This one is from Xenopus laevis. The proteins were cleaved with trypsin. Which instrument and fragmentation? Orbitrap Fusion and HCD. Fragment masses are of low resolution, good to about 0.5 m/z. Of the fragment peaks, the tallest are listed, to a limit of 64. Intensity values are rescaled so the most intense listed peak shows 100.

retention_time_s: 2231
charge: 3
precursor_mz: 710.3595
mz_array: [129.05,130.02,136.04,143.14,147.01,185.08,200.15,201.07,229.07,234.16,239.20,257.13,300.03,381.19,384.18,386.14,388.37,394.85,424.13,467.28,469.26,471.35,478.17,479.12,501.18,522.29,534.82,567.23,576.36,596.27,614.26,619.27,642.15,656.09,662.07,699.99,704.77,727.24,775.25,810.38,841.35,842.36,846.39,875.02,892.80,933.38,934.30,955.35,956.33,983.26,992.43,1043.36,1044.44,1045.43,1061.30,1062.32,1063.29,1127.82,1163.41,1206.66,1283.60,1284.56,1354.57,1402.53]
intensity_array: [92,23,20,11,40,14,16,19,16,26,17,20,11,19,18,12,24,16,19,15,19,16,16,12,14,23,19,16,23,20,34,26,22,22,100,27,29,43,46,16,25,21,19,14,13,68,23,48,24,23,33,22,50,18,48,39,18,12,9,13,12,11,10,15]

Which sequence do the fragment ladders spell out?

Precursor m/z = 710.3595, charge = 3+, neutral mass = 2128.057 Da.

y ions read from the C-terminal end; the starting point is water plus a proton (19.018):
y1 147.01: +127.99 = K/Q
y2 234.16: +87.15 = S
y3 381.19: +147.03 = F
y? 775.25: +394.06 = an unresolved gap
y? 846.39: +71.14 = A
y? 933.38: +86.99 = S
y? 1061.30: +127.92 = K/Q
y? 1402.53: +341.23 = an unresolved gap
Between the last y ion and the whole peptide (MH+): 726.53 = an unresolved gap

The b ions, taken from the N-terminus, build up from a proton (1.007):
b2 257.13: +256.12 = maybe K/Q + K/Q
b3 386.14: +129.01 = E
b4 501.18: +115.04 = D
b5 614.26: +113.08 = L/I
b6 727.24: +112.98 = L/I
b7 841.35: +114.11 = N
b8 955.35: +114.00 = N
b? 1283.60: +328.25 = an unresolved gap
b? 1354.57: +70.97 = A

Joining the ladders at b 955.35 and y 1061.30: 113.42 = L/I

That gives {256.12}EDLLNNL(K/Q)SA{394.06}FS(K/Q); these steps do not settle the rest. L = Leu or Ile.

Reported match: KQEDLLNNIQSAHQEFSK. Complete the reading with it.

KQ accounts for the 256.12 gap (calc. 256.154).
HQE accounts for the 394.06 gap (calc. 394.160).
The peptide's calculated mass is 2128.055 Da.

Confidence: 99%
Ions assigned:
* 147.01 = y1
* 234.16 = y2
* 381.19 = y3
* 775.25 = y6
* 388.37 = y6++
* 846.39 = y7
* 933.38 = y8
* 467.28 = y8++
* 1061.30 = y9
* 1402.53 = y12
* 257.13 = b2
* 386.14 = b3
* 501.18 = b4
* 614.26 = b5
* 727.24 = b6
* 841.35 = b7
* 955.35 = b8
* 478.17 = b8++
* 534.82 = b9++
* 1283.60 = b11
* 642.15 = b11++
* 1354.57 = b12
* 810.38 = b14++
* 875.02 = b15++
* 992.43 = b17++
* 1043.36 = y9-H2O
* 522.29 = y9-H2O++
* 596.27 = b5-H2O
* 229.07 = a2
* 129.05 = y1-H2O or b2++
* 934.30 = y8 13C
* 956.33 = b8 13C
* 1062.32 = y9 13C
* 1284.56 = b11 13C